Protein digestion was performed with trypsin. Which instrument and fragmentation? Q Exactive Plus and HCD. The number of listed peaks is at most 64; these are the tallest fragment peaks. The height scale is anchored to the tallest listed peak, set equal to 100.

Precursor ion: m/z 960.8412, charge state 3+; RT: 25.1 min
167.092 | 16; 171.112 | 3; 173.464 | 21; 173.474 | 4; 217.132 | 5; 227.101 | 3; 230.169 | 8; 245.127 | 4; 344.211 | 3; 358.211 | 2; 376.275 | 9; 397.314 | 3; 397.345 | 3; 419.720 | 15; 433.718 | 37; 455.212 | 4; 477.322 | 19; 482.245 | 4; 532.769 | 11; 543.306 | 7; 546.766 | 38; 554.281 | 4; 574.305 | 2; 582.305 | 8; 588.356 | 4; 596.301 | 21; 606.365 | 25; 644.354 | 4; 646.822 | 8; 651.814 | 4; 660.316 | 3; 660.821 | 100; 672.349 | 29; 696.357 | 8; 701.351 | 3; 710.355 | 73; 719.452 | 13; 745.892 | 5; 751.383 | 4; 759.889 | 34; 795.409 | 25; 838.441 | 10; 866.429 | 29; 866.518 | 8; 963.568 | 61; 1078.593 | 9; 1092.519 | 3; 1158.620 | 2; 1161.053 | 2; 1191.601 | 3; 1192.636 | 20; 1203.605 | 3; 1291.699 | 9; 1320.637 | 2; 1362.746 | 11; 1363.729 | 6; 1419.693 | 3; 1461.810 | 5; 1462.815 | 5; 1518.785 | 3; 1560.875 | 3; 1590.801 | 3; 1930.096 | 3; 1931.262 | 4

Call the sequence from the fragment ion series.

The 3+ precursor at m/z 960.8412 corresponds to a neutral mass of 2879.502 Da.

y ions in order from the C-terminus, measured from water plus a proton (19.018):
y1 376.275: +357.257 = K(+229.16)
y2 477.322: +101.047 = T
y3 606.365: +129.043 = E
y4 719.452: +113.087 = L/I
y5 866.518: +147.066 = F
y6 963.568: +97.050 = P
y7 1078.593: +115.025 = D
y8 1192.636: +114.043 = N
y9 1291.699: +99.063 = V
y10 1362.746: +71.047 = A
y11 1461.810: +99.064 = V
y12 1560.875: +99.065 = V
MH+ - last y ion: 1319.63 = a gap that this step does not resolve

The b ladder begins at 1.007 (a proton) and is read from the N-terminus:
b1 344.211: +343.204 = N with the terminal +229.16
b3 543.306: +199.095 = perhaps A + Q (order unknown)
b4 672.349: +129.043 = E
b5 866.429: +194.080 = H(+57.02)
b7 1092.519: +226.090 = perhaps E + P (order unknown)
b8 1191.601: +99.082 = V
b9 1320.637: +129.036 = E
b10 1419.693: +99.056 = V

Together the steps give (+229.16)-N[gap 199.095]EH(+57.02)[gap 226.090]VEVVAVNDPFLETK(+229.16), with each open stretch written as its mass. I and L are not distinguished.

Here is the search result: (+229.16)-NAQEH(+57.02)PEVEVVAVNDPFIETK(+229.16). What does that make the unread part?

Gap 199.095 -> AQ (199.096)
Gap 226.090 -> PE (226.095)
Whole peptide: calculated 2879.507 Da, measured 2879.502.

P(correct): 90%
Annotated peaks: 376.275 y1, 477.322 y2, 606.365 y3, 719.452 y4, 866.518 y5, 963.568 y6, 1078.593 y7, 1192.636 y8, 1291.699 y9, 1362.746 y10, 1461.810 y11, 1560.875 y12, 344.211 b1, 543.306 b3, 672.349 b4, 866.429 b5, 433.718 b5^2, 482.245 b6^2, 1092.519 b7, 546.766 b7^2, 1191.601 b8, 596.301 b8^2, 1320.637 b9, 660.821 b9^2, 1419.693 b10, 710.355 b10^2, 1518.785 b11, 759.889 b11^2, 795.409 b12^2, 588.356 y3-18, 651.814 b9-18^2, 701.351 b10-18^2, 751.383 b11-17^2, 644.354 a4, 171.112 internal-VA, 217.132 internal-PF-28, 227.101 internal-PE, 245.127 internal-PF, 358.211 internal-PFI, 455.212 internal-PEVE, 554.281 internal-PEVEV, 230.169 cleaved tag, 1462.815 y11 isotope